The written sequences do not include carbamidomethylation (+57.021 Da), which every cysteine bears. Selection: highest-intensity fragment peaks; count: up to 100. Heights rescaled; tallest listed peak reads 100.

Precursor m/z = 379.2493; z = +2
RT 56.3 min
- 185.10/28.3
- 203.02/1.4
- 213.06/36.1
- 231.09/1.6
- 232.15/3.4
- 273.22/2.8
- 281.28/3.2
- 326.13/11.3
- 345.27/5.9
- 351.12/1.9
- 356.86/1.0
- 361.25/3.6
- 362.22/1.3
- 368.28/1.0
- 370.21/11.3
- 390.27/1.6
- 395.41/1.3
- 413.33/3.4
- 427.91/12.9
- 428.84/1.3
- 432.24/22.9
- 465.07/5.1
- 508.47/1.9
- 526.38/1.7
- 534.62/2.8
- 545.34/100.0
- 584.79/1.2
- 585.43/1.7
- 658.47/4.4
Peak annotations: a2 (185.10), b2 (213.06), y2 (232.15), y5++ (273.22), b3 (326.13), y3 (345.27), precursor-H2O++ (370.21), b4 (413.33), y4 (432.24), b5 (526.38), y5 (545.34), y6 (658.47)
Call: VLLSIGR
Estimated confidence: 99%
Elemental formula: C34H64N10O9 | Mass error: -2.3 ppm | Intensity explained: 84% | Cleavages seen: 5 of 6 | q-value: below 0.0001 | Taxon: Staphylococcus aureus | Neutral mass: 756.484 Da | Residues the ladder does not order: G6-R7

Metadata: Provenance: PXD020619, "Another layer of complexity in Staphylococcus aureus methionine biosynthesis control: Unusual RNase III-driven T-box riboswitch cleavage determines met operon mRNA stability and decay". The analysed material came from Staphylococcus aureus subsp. aureus str. Newman. Sample details: strain: Newman; material: cells; medium: chemically defined medium without methionine; treatment: methionine addition after methionine deprivation; dose: 10 mM methionine; time: 240 min after methionine addition; method: Orbitrap Elite, label-free. Enzymatic digestion was performed using trypsin. Frag. method: CID. Low-resolution MS/MS; allow 0.5 m/z on fragment masses.